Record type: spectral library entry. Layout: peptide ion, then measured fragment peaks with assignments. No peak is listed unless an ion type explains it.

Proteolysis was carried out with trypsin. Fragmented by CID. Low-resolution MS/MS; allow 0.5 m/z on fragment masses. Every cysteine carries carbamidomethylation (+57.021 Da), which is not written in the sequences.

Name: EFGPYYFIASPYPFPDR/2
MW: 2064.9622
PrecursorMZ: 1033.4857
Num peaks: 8
631.31 23 y(5)
891.34 66 y(7)
978.49 100 y(8)
979.56 33 y(8) 13C
1049.52 33 y(9)
1088.61 23 b(9)
1162.58 41 y(10)
1309.77 31 y(11)
Probability: 0.99